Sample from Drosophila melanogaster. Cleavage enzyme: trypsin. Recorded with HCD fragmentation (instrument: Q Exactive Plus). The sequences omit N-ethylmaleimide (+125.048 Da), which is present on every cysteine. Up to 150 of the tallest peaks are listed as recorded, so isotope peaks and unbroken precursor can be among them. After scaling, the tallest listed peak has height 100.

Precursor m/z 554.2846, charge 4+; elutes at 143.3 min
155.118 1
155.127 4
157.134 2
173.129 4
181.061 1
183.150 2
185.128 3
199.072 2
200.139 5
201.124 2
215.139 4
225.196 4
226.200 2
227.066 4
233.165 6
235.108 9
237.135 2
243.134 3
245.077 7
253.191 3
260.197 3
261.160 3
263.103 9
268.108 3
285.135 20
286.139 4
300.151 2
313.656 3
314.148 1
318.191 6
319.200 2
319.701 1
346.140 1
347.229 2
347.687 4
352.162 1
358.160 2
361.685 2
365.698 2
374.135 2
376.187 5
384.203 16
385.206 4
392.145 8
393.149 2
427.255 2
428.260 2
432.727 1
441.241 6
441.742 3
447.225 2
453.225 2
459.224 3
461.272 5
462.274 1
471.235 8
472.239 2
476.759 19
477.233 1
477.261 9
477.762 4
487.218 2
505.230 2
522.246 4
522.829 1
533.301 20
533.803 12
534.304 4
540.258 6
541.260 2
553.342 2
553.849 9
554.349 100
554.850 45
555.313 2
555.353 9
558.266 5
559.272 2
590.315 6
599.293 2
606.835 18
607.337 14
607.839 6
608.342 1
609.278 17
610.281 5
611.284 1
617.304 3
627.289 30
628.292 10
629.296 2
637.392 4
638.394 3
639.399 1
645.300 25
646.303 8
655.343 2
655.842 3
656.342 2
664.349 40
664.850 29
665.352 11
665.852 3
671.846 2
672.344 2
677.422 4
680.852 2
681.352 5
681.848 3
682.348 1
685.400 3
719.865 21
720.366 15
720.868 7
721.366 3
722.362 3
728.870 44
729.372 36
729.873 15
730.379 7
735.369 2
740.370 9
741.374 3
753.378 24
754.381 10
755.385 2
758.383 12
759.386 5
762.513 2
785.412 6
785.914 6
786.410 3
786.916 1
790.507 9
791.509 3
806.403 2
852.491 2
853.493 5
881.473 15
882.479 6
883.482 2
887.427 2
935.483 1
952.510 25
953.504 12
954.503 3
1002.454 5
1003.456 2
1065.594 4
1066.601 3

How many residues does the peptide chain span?
19 residues in total.

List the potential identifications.
FHVSSSLEDFIAKYENSLK - very high

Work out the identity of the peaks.
260.197	y2
347.229	y3
461.272	y4
590.315	y5
753.378	y6
881.473	y7
441.241	y7^2
952.510	y8
476.759	y8^2
1065.594	y9
533.301	y9^2
606.835	y10^2
664.349	y11^2
728.870	y12^2
785.412	y13^2
285.135	b2
384.203	b3
471.235	b4
558.266	b5
645.300	b6
758.383	b7
887.427	b8
1002.454	b9
735.369	y6-18
432.727	y7-17^2
935.483	y8-17
655.343	y11-18^2
655.842	y11-17^2
719.865	y12-18^2
453.225	b4-18
540.258	b5-18
627.289	b6-18
314.148	b6-18^2
740.370	b7-18
617.304	a6
157.134	int. IA-28
173.129	int. SL-28
185.128	int. IA
200.139	int. AK
201.124	int. SL
215.139	int. LE-28
227.066	int. ED-18
233.165	int. FI-28
235.108	int. DF-28
237.135	int. HV
243.134	int. LE
245.077	int. ED
261.160	int. FI
263.103	int. DF
358.160	int. LED
374.135	int. EDF-18
376.187	int. DFI
392.145	int. EDF
447.225	int. DFIA
505.230	int. LEDF
286.139	b2 13C
385.206	b3 13C
393.149	int. EDF 13C
441.742	y7^2 13C
462.274	y4 13C
472.239	b4 13C
477.261	y8^2 13C
477.762	y8^2 13C2
533.803	y9^2 13C
534.304	y9^2 13C2
541.260	b5-18 13C
559.272	b5 13C
607.337	y10^2 13C
607.839	y10^2 13C2
608.342	y10^2 13C3
628.292	b6-18 13C
629.296	b6-18 13C2
646.303	b6 13C
656.342	y11-17^2 13C
664.850	y11^2 13C
665.352	y11^2 13C2
665.852	y11^2 13C3
720.366	y12-18^2 13C
720.868	y12-18^2 13C2
721.366	y12-18^2 13C3
729.372	y12^2 13C
729.873	y12^2 13C2
730.379	y12^2 13C3
741.374	b7-18 13C
754.381	y6 13C
755.385	y6 13C2
759.386	b7 13C
785.914	y13^2 13C
786.410	y13^2 13C2
786.916	y13^2 13C3
882.479	y7 13C
883.482	y7 13C2
1003.456	b9 13C
1066.601	y9 13C

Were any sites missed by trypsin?
Uncut after K13; total 1.

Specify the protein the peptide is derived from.
Lysine--tRNA ligase (Aats-lys-RC, G7H7Z0), residues 114 to 132; it is shared, with other genes numbering 1.